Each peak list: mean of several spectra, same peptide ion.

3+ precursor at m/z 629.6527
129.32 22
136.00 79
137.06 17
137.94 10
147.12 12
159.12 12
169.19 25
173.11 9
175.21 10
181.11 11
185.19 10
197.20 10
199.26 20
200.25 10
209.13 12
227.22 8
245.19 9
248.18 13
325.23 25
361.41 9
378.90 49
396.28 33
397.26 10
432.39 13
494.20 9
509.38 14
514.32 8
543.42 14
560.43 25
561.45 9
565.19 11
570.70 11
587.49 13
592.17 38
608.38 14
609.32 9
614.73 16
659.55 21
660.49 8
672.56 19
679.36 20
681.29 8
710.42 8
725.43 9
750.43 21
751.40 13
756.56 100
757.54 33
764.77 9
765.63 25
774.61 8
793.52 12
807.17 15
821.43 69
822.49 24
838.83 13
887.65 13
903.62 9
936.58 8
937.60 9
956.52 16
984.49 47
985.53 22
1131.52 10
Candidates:
#1 SGYYHAAAYFPVQAITK (prob. 99%)
Modifications: none | Elemental formula: C90H127N21O24 | Calculated mass: 1885.9363 Da | Cleavages seen: 12 of 16 | Residues the ladder does not order: S1-H5
Assigned peaks: 136.00 [imm. Y]; 147.12 [y1]; 248.18 [y2]; 361.41 [y3]; 378.90 [y7++]; 432.39 [y4]; 543.42 [y5-NH3]; 560.43 [y5]; 561.45 [y5 iso1]; 608.38 [b5]; 659.55 [y6]; 660.49 [y6 iso1]; 679.36 [b6]; 750.43 [b7]; 751.40 [b7 iso1]; 756.56 [y7]; 757.54 [y7 iso1]; 821.43 [b8]; 822.49 [b8 iso1]; 903.62 [y8]; 984.49 [b9]; 985.53 [b9 iso1]; 1131.52 [b10]

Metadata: Source organism: Zea mays. For these spectra the fragmentation method was HCD. Expect fragment mass errors of up to 0.5 m/z.